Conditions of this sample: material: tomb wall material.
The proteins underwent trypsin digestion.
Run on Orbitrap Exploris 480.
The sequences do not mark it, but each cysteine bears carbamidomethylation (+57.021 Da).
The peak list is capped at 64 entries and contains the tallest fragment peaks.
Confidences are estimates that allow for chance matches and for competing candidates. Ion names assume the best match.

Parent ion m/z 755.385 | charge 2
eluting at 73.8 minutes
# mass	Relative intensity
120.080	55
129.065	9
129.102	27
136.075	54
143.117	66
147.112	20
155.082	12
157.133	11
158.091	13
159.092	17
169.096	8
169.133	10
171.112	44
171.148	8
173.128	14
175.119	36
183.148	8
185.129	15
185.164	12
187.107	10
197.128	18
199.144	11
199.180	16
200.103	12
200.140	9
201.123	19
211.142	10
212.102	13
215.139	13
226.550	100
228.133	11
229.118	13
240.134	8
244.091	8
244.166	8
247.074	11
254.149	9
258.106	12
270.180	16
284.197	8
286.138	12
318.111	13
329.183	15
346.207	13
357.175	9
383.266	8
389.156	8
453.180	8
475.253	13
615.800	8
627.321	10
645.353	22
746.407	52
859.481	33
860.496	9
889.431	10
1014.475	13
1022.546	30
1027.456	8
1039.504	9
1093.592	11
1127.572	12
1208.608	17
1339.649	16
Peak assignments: 129.102 [y1-H2O]; 136.075 [Imm-Y]; 143.117 [a2]; 147.112 [y1]; 171.112 [b2]; 200.140 [y2-H2O]; 201.123 [y2-NH3]; 318.111 [int(MDA)]; 329.183 [y3-NH3]; 346.207 [y3]; 475.253 [y4]; 645.353 [y6]; 746.407 [y7]; 859.481 [y8]; 1022.546 [y9]; 1093.592 [y10]; 1208.608 [y11]; 1339.649 [y12]
Interpretation: AVMDAYLTGLEQAK
How sure: 99%
Mods: none; Elemental formula: C66H108N16O22S; Calculated monoisotopic mass: 1508.7545 Da; Explained intensity: 42%; Bond coverage: 10 of 13